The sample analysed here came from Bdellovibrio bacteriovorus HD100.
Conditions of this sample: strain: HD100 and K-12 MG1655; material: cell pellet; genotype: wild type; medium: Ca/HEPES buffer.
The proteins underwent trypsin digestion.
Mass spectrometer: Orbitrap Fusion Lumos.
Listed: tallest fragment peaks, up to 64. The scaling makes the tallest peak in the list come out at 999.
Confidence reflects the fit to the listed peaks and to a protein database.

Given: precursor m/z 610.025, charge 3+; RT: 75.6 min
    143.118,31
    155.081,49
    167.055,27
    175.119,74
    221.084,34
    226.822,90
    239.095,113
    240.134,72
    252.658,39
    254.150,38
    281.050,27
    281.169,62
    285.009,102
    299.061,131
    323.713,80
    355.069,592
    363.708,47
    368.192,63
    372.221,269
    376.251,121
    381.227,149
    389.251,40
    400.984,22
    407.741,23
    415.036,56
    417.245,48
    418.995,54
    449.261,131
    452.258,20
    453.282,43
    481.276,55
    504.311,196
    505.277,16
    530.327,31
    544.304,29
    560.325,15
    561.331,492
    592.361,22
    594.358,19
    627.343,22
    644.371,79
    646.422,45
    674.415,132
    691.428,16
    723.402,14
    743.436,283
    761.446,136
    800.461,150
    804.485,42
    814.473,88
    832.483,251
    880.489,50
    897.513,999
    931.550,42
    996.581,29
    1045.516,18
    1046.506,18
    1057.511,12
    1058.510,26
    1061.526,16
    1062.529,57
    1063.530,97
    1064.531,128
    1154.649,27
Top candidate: [TMTpro]-AQGISAVPGVNLIER
Confidence: high, 99%
Elemental formula: C74[13C]7H139N21[15N]2O24
Calculated monoisotopic mass: 1827.0539 Da
Bond coverage: 13 of 14
Neutral mass: 1827.053 Da
Fragment assignments: 175.119 y1, 417.245 y3, 530.327 y4, 644.371 y5, 743.436 y6, 372.221 y6++, 800.461 y7, 897.513 y8, 449.261 y8++, 996.581 y9, 1154.649 y11, 376.251 b1, 504.311 b2, 561.331 b3, 674.415 b4, 761.446 b5, 832.483 b6, 931.550 b7, 627.343 y5-NH3, 363.708 y6-NH3++, 880.489 y8-NH3, 544.304 b3-NH3, 814.473 b6-H2O, 646.422 a4, 804.485 a6, 155.081 int PG, 254.150 int VPG, 368.192 int PGVN, 481.276 int PGVNL, 594.358 int PGVNLI